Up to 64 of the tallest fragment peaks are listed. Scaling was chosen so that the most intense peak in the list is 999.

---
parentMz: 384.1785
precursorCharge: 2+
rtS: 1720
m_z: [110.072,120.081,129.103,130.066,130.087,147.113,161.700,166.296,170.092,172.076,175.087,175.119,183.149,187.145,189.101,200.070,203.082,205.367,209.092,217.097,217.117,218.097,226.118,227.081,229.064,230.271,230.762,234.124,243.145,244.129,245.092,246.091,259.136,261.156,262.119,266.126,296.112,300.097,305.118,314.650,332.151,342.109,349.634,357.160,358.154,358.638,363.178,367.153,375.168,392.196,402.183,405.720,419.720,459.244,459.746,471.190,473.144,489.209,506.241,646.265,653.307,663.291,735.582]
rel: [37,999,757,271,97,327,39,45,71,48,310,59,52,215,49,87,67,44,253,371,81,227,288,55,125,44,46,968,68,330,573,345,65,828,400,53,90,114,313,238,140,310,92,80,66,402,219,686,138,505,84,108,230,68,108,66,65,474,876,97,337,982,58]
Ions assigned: 147.113 (y1 +K), 261.156 (y2 +N), 392.196 (y3 +M), 506.241 (y4 +N), 653.307 (y5 +F), 262.119 (b2 +NF), 129.103 (y1-18), 130.087 (y1-17), 243.145 (y2-18), 244.129 (y2-17), 489.209 (y4-17), 245.092 (b2-17), 358.154 (b3-18), 234.124 (a2), 218.097 (internal-NM-28), 246.091 (internal-NM), 120.081 (imm F)
Leading candidate: NFNMNK
Certainty: firm, 99%
Calculated monoisotopic mass: 766.3432 Da | Error: -1.0 ppm | Share of listed intensity explained: 52% | Backbone bonds with an ion: 5 of 5 | Protein: Peroxisome proliferator-activated receptor alpha (PPARA, Q07869) | Taxon: Homo sapiens

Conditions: Species: Homo sapiens. Protease for the digest: trypsin. Acquired with HCD fragmentation.